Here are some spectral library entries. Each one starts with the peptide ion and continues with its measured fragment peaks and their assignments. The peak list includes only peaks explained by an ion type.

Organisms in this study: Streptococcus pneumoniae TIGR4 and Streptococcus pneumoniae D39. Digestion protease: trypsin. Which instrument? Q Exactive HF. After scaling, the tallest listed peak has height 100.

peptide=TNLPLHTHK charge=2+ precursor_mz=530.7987
74.061	11	a1
84.081	9	immonium K-NH3
86.097	10	immonium L/I
110.071	10	immonium H
130.086	7	y1-NH3
147.112	6	y1
188.102	5	a2
216.098	100	b2
239.113	9	internal HT
266.161	7	y2-H2O
329.183	8	b3
348.205	6	internal PLH
357.708	7	y6-H2O++
366.710	6	y6++
385.215	11	y3
504.262	7	y4-H2O
522.275	12	y4
714.393	7	y6-H2O
732.419	28	y6
Conf.: almost certain, 99%

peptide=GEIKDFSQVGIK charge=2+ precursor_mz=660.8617
120.081	13	immonium F
129.102	100	y1-H2O
130.086	18	y1-NH3
147.113	31	y1
159.075	12	a2
187.072	21	b2
260.197	9	y2
317.216	23	y3
416.292	10	y4
511.285	18	y9++
631.386	10	y6
778.448	24	y7
893.475	51	y8
1021.580	16	y9
Conf.: almost certain, 99%

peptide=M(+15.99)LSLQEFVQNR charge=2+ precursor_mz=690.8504
233.132	100	a2
261.126	67	b2
348.153	18	b3
417.223	29	y3
516.284	20	y4
663.358	44	y5
792.387	38	y6
920.457	64	y7
1033.541	33	y8
1120.571	45	y9
Conf.: almost certain, 99%

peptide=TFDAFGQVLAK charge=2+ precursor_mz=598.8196
86.097	86	immonium L/I
101.072	9	immonium Q
120.081	25	immonium F
129.102	6	y1-H2O
147.113	8	y1
218.150	7	y2
221.129	100	a2
249.121	10	b2
285.156	8	internal GQV
333.154	6	internal FGQ
364.152	16	b3
615.376	12	y6
762.435	7	y7
833.478	7	y8
948.507	7	y9
Conf.: almost certain, 99%